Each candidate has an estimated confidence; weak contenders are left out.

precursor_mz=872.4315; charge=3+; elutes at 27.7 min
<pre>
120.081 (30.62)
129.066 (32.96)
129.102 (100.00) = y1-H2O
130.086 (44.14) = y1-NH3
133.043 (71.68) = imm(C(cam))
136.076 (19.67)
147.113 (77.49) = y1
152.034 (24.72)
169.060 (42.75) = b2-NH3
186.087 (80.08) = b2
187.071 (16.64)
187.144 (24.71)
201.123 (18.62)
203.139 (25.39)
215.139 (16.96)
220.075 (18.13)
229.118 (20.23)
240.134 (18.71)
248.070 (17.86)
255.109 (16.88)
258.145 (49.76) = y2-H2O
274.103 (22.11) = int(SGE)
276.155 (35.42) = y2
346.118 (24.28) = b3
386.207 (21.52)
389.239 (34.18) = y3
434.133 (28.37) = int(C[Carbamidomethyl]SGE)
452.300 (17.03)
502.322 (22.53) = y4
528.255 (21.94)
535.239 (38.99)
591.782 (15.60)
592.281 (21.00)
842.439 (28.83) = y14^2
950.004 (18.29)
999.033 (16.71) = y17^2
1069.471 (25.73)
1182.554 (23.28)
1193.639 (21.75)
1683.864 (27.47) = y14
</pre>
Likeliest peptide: GQC[Carbamidomethyl]SGEVTLPDC[Carbamidomethyl]PRLTNDILLEK (prob. 90%)
Mods: carbamidomethylation on C3 and carbamidomethylation on C12
Mass error: -0.2 ppm
Explained intensity: 57%
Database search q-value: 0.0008
Source protein: Afamin (AFM, F7B3I5)
Location: 75-97
Organism: Equus caballus
Observed mass: 2614.273 Da
Stretches of unproven order: G1-Q2, S4-E6, V7-L9, P10-I19

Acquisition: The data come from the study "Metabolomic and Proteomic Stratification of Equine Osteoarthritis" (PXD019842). The sample was taken from Equus caballus. Recorded for this sample: material: synovial fluid; extract: ProteoMiner depleted. Digest: trypsin. Recorded on Q Exactive.